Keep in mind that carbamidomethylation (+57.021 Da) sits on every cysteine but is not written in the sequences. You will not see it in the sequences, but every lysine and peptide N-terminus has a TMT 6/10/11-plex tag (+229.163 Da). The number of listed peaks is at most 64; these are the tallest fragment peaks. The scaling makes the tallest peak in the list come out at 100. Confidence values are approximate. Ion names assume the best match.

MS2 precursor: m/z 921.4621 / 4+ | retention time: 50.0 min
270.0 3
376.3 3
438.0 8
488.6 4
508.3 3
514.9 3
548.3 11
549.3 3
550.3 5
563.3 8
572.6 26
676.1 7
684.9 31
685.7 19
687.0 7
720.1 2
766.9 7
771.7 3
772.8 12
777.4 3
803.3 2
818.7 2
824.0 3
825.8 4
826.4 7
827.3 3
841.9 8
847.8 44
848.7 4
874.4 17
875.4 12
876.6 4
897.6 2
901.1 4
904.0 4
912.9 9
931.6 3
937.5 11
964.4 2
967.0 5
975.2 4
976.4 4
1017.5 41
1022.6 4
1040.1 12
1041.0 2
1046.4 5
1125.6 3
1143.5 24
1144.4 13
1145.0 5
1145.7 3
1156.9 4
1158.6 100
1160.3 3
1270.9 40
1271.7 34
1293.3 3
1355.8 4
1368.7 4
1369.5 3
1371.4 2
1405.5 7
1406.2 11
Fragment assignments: [(376.3, "y1"), (548.3, "y3"), (777.4, "y6"), (874.4, "y7"), (438.0, "y7(2+)"), (1046.4, "y9"), (1143.5, "y10"), (572.6, "y10(2+)"), (1271.7, "y12"), (1368.7, "y13"), (684.9, "y13(2+)"), (803.3, "b16(2+)"), (1270.9, "b26(2+)"), (1125.6, "y10-18"), (549.3, "y3 iso1"), (875.4, "y7 iso1"), (1144.4, "y10 iso1"), (1369.5, "y13 iso1")]
Top hit: GGGGGEQQQAGSGAPHTPQTPGQPGAPATPGTAGDK
Certainty: high, 90%
PTMs: only the fixed ones; Chemical formula: C148[13C]8H246N46[15N]2O55; Precursor mass error: +1.5 ppm; Cleavages seen: 9 of 35; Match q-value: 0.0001; Taxon: Mus musculus

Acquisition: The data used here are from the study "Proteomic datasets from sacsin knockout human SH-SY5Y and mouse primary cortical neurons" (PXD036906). The sample derives from Mus musculus. The study asks how loss of sacsin, the protein mutated in the inherited cerebellar ataxia ARSACS, causes cellular deficits. Sacsin knockout and wild type human SH-SY5Y cells and mouse primary cortical neurons were profiled by proteome, phosphoproteome, kinome and surfaceome analyses. The single run here is a TMT-multiplexed primary neuron proteome search result that combines both genotypes. The protein sample was treated with trypsin for digestion. The technique used to fragment the peptides was CID. Low-resolution MS/MS; allow 0.5 m/z on fragment masses.